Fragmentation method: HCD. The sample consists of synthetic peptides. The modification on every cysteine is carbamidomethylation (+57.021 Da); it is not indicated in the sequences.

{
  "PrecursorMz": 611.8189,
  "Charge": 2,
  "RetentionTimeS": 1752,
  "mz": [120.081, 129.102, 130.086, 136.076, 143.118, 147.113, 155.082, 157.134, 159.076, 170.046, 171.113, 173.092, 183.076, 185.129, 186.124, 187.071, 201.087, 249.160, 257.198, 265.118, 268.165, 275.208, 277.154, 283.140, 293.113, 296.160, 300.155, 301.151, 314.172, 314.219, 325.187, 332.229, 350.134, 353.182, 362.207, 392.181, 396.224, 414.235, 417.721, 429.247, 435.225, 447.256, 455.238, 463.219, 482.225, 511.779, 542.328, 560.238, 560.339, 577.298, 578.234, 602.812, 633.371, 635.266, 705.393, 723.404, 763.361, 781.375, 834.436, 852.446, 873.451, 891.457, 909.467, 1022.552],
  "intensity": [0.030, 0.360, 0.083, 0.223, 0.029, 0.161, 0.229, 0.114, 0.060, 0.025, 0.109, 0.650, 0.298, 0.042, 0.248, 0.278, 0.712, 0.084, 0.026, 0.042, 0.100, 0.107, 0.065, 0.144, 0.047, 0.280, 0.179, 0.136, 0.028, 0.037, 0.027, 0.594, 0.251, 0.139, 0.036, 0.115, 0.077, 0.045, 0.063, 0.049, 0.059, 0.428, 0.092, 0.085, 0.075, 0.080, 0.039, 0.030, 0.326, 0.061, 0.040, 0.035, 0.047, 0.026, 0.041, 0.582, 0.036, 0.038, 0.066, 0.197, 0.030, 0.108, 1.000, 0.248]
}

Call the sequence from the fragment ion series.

Since the precursor at m/z 611.8189 has charge 2+, its neutral mass is 1221.623 Da.

Reading from the C-terminal end, the y series starts at water plus a proton (19.018):
y1 147.113: +128.095 = K
y2 275.208: +128.095 = K
y3 332.229: +57.021 = G
y4 447.256: +115.027 = D
y5 560.339: +113.083 = L/I
y6 723.404: +163.065 = Y
y7 852.446: +129.042 = E
y8 909.467: +57.021 = G
y9 1022.552: +113.085 = L/I
From the final y ion to the whole peptide (MH+): 200.08 = tentatively A + E, order unknown

b ladder, read from the N-terminal end, beginning with a proton (1.007):
b2 201.087: +200.080 = tentatively A + E, order unknown
b3 314.172: +113.085 = L/I

Together the steps give <gap 200.080>LGEYLDGKK, with each open stretch written as its mass. Leu and Ile weigh the same, so both are written L.

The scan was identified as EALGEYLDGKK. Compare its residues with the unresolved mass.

Gap 200.080 -> EA (200.080)
Peptide mass: 1221.624 Da (calculated).

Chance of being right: 99%
Annotation:
147.113  y1 +K
275.208  y2 +K
332.229  y3 +G
447.256  y4 +D
560.339  y5 +L
723.404  y6 +Y
362.207  y6(2+)
852.446  y7 +E
909.467  y8 +G
455.238  y8(2+)
1022.552  y9 +L
511.779  y9(2+)
201.087  b2 +EA
314.172  b3 +L
129.102  y1-H2O
130.086  y1-NH3
257.198  y2-H2O
314.219  y3-H2O
429.247  y4-H2O
542.328  y5-H2O
705.393  y6-H2O
834.436  y7-H2O
417.721  y7-H2O(2+)
891.457  y8-H2O
183.076  b2-H2O
296.160  b3-H2O
353.182  b4-H2O
482.225  b5-H2O
173.092  a2
602.812  precursor-H2O(2+)
143.118  LG-CO internal
157.134  AL-CO internal
159.076  GE-CO internal
171.113  LG internal
185.129  AL internal
186.124  GK internal
187.071  GE internal
249.160  YL-CO internal
265.118  EY-CO internal
277.154  YL internal
293.113  EY internal
300.155  LGE internal
301.151  DGK internal
350.134  GEY internal
392.181  YLD internal
414.235  LDGK internal
463.219  LGEY internal
136.076  immonium Y